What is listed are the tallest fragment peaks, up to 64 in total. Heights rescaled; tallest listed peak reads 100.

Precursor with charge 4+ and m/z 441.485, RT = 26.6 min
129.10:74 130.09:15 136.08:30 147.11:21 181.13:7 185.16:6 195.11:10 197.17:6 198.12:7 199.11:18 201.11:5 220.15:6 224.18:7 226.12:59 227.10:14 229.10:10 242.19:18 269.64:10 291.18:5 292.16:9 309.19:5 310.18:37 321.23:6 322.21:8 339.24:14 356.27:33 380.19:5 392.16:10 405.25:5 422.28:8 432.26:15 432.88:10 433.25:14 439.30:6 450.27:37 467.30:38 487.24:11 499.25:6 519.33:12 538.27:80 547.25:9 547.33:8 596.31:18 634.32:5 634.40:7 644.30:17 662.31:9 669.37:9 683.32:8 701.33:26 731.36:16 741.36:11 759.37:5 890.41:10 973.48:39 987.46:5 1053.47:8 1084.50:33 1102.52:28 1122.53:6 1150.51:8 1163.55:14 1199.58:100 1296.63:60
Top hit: KLPQPPEGSKYPMYK
How sure: confident, 99%
Competing matches: n/a
Formula: C82H127N19O22S
Bond coverage: 10 of 14
Taxon: Sordaria macrospora
Interpreted peaks:
129.10 74 y1-H2O
130.09 15 y1-NH3
136.08 30 Imm-Y
147.11 21 y1
181.13 7 ?
185.16 6 ?
195.11 10 PP internal
197.17 6 ?
198.12 7 PQ-CO internal
199.11 18 PE-CO internal
201.11 5 PM-CO internal
220.15 6 ?
224.18 7 b2-H2O
226.12 59 PQ internal
227.10 14 PE internal
229.10 10 PM internal
242.19 18 b2
269.64 10 y4++
291.18 5 ?
292.16 9 y2-H2O
309.19 5 ?
310.18 37 y2
321.23 6 b3-H2O
322.21 8 b3-NH3
339.24 14 b3
356.27 33 ?
380.19 5 ?
392.16 10 YPM internal
405.25 5 ?
422.28 8 ?
432.26 15 ?
432.88 10 y11+++
433.25 14 ?
439.30 6 a4
450.27 37 b4-NH3
467.30 38 b4
487.24 11 y8++
499.25 6 PEGSK internal
519.33 12 ?
538.27 80 y4
547.25 9 ?
547.33 8 b5-NH3
596.31 18 PPEGSK internal
634.32 5 ?
634.40 7 ?
644.30 17 ?
662.31 9 PEGSKY internal
669.37 9 ?
683.32 8 ?
701.33 26 y5
731.36 16 ?
741.36 11 ?
759.37 5 ?
890.41 10 ?
973.48 39 y8
987.46 5 ?
1053.47 8 ?
1084.50 33 y9-H2O
1102.52 28 y9
1122.53 6 ?
1150.51 8 ?
1163.55 14 ?
1199.58 100 y10
1296.63 60 y11

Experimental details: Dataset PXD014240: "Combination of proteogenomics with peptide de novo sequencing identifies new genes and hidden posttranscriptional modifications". Sample: Sordaria macrospora. Recorded for this sample: strain: R19027 (wild type); genotype: wild type; genome: PRJNA391581; material: mycelium; time: 7 days; medium: BMM liquid medium; method: trypsin digestion, pH 8. Protein cleavage by trypsin.